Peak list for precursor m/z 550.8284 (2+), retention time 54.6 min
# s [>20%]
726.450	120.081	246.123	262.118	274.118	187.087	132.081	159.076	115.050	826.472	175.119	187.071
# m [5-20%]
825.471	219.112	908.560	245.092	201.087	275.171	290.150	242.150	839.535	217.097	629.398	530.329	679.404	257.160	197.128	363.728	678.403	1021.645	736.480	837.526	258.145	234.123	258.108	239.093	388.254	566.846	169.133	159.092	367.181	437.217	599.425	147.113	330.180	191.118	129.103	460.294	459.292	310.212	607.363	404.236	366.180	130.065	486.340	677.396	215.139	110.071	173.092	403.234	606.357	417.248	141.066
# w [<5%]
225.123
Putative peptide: FNLPVLIER
Conf.: 0.99
Elemental formula: C52H85N13O13
Calculated mass: 1099.6390 Da
Precursor mass error: +3.0 ppm
Share of listed intensity explained: 33%
Cleavages seen: 6 of 8
Neutral mass: 1099.642 Da
Residues whose order the peaks leave open: F1-N2, I7-E8
Ions assigned:
120.081	immonium F
175.119	y1
234.123	a2
245.092	b2-NH3
262.118	b2
310.212	internal LPV
363.728	y6++
417.248	y3
530.329	y4
629.398	y5
726.450	y6
839.535	y7

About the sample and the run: The peptides result from digestion with trypsin. The spectra come from Q Exactive, and fragmentation was by HCD.